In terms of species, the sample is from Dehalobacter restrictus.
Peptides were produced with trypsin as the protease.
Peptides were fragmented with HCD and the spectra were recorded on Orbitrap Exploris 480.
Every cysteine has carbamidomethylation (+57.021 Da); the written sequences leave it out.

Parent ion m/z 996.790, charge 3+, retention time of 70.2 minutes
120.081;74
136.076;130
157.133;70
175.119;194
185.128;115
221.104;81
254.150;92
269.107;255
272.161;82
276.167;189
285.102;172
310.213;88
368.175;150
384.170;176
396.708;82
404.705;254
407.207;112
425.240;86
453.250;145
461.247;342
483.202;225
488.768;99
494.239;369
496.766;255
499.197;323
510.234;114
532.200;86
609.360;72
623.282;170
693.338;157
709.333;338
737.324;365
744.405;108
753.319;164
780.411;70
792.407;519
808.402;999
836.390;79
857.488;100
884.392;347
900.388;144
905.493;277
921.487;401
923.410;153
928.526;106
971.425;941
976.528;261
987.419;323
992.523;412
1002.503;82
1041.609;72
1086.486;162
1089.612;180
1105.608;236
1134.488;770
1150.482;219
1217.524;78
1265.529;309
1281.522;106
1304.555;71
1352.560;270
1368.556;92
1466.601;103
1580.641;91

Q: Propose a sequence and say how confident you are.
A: M[Oxidation]HVDPLVIALSTDNNSMYSFNESMTR (99%)

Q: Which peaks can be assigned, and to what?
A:
120.081,immonium F
136.076,immonium Y
157.133,int(IA-CO)
175.119,y1
185.128,int(IA)
221.104,b2-CH4SO
254.150,int(ALS-H2O)
272.161,int(ALS)
276.167,y2
285.102,b2
310.213,int(PLV)
384.170,b3
404.705,b7²⁺
407.207,y3
425.240,int(VDPL)
461.247,b8²⁺
494.239,y4
496.766,b9²⁺
499.197,b4
623.282,y5
709.333,b6
737.324,y6
744.405,b7-CH4SO
780.411,a7
808.402,b7
857.488,b8-CH4SO
884.392,y7
921.487,b8
928.526,b9-CH4SO
971.425,y8
992.523,b9
1041.609,b10-CH4SO
1105.608,b10
1134.488,y9
1265.529,y10
1352.560,y11
1466.601,y12
1580.641,y13

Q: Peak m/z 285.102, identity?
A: m/z 285.102 is b2: the first 2 residues (MH), charge 1+.